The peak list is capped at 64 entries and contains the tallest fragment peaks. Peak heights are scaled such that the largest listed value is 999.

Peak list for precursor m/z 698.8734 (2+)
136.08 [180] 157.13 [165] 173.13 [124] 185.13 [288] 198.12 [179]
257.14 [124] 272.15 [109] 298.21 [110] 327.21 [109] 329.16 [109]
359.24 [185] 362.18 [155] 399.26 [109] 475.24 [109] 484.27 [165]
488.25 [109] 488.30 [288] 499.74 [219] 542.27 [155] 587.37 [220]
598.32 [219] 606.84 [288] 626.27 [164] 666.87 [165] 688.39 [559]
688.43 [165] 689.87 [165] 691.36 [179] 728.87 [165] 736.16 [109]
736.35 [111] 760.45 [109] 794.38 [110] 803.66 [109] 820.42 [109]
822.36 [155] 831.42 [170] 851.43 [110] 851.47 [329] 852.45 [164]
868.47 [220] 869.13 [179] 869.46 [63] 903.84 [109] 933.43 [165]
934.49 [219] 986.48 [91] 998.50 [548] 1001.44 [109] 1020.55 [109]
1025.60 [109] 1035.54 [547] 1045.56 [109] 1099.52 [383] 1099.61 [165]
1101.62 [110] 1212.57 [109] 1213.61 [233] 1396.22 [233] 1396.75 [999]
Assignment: LALTM[Oxidation]YTVELAR
Certainty: secure
Explained intensity: 38%; Bonds covered: 6 of 11; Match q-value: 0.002
Ion assignments: 359.24: y3+, 688.39: y6+, 851.47: y7+, 998.50: y8+, 185.13: b2+, 298.21: b3+, 399.26: b4+, 934.49: y8-CH4SO+, 1035.54: y9-CH4SO+, 691.36: b6-H2O+, 666.87: precursor-CH4SO++, 689.87: precursor-H2O++, 1396.75: precursor+

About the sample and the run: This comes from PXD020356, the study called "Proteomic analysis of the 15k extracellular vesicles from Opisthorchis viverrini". Sample species: Opisthorchis viverrini. The sample: material: extracellular vesicles pelleting at 15,000 g (microvesicles); extract: EV cargo (luminal) proteins. Digestion: trypsin. The mass spectrometer was TripleTOF 6600.